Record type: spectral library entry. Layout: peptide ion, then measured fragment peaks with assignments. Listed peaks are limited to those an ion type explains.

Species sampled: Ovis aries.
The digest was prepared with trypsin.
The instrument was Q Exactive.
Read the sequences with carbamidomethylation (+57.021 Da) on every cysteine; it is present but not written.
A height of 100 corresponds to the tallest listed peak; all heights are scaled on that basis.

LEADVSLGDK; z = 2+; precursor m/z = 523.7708
84.05 [8] <immonium E-H2O>
84.08 [22] <immonium K-NH3>
86.10 [100] <immonium L/I>
102.06 [10] <immonium E>
129.10 [21] <y1-H2O>
130.09 [8] <y1-NH3>
147.11 [11] <y1>
173.13 [1] <int SL-CO>
183.11 [2] <int SL-H2O>
201.12 [7] <int SL>
215.14 [35] <a2>
243.13 [16] <b2>
258.14 [2] <int SLG>
262.14 [3] <y2>
319.16 [12] <y3>
373.17 [5] <int ADVS>
432.25 [8] <y4>
519.28 [14] <y5>
618.34 [6] <y6>
733.37 [3] <y7>
804.41 [19] <y8>
933.45 [3] <y9>
Assignment confidence: 0.99

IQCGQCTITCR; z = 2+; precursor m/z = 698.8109
101.07 [67] <immonium Q>
158.09 [12] <y1-NH3>
175.12 [77] <y1>
242.15 [40] <b2>
436.19 [21] <y3>
441.20 [19] <b4-H2O>
650.33 [16] <y5>
810.36 [39] <y6>
938.41 [19] <y7>
995.43 [18] <y8>
1155.47 [100] <y9>
Assignment confidence: 0.99